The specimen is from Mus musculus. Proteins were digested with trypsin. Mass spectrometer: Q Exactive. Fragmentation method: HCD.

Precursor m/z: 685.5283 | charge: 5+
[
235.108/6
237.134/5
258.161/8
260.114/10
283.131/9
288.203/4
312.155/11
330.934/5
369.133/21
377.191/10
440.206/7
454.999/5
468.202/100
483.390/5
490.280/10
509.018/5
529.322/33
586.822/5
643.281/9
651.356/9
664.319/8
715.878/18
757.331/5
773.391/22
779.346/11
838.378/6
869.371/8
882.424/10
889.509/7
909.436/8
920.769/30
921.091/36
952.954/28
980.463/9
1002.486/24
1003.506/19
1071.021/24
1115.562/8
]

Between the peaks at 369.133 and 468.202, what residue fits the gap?
Delta = 99.069; match: valine (V) (residue mass 99.068).

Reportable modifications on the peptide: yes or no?
Yes, report carbamidomethylation on C3.

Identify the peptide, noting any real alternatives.
HAC[Carbamidomethyl]VPVDFEEVHVSSNADEEDIRNAIMAIR
Posterior probability: 99%

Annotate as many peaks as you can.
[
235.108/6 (?)
237.134/5 (y4-NH3++)
258.161/8 (?)
260.114/10 (?)
283.131/9 (b5++)
288.203/4 (y2+)
312.155/11 (internal-PVD)
330.934/5 (?)
369.133/21 (b3+)
377.191/10 (?)
440.206/7 (a4+)
454.999/5 (?)
468.202/100 (b4+)
483.390/5 (?)
490.280/10 (y4+)
509.018/5 (?)
529.322/33 (y9++)
586.822/5 (y10++)
643.281/9 (?)
651.356/9 (y11++)
664.319/8 (b6+)
715.878/18 (y12++)
757.331/5 (?)
773.391/22 (y13++)
779.346/11 (b7+)
838.378/6 (b15-H2O++)
869.371/8 (?)
882.424/10 (y23+++)
889.509/7 (?)
909.436/8 (y16++)
920.769/30 (y24+++)
921.091/36 (?)
952.954/28 (y17++)
980.463/9 (?)
1002.486/24 (y18++)
1003.506/19 (?)
1071.021/24 (y19++)
1115.562/8 (?)
]

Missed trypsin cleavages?
1 found, after R23.

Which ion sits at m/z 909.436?
The m/z 909.436 peak is y16++, meaning the last 16 residues (SNADEEDIRNAIMAIR), charge 2+.